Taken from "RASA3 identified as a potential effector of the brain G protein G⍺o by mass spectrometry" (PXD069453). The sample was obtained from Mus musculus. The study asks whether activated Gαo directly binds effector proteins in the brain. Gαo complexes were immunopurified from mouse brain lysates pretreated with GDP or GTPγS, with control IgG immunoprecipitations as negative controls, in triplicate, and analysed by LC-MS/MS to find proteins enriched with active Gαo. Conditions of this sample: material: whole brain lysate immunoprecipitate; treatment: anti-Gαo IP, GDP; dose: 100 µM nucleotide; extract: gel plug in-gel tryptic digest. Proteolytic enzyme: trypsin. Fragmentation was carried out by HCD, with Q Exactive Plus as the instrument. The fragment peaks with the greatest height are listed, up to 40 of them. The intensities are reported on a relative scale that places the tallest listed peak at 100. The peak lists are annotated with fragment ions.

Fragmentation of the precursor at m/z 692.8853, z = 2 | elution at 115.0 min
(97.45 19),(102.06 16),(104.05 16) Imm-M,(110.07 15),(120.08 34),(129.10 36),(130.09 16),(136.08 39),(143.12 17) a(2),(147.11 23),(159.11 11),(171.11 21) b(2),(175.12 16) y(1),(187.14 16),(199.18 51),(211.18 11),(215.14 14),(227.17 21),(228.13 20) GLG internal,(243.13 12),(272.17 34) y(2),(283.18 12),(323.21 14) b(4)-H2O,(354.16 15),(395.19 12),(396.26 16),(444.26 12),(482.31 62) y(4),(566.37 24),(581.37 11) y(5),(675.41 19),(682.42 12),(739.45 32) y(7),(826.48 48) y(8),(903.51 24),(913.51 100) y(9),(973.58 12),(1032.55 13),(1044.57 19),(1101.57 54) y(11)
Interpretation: LGLGMSSGTVPIPR
Estimated confidence: 0.99
Other possibilities: none found
Modified residues: none | Error: +1.2 ppm | Intensity explained: 46% | Bonds covered: 9 of 13 | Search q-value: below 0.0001 | Neutral mass: 1383.756 Da | Stretches of unproven order: L1-G2, G4-M5, G8-T9, P11-I12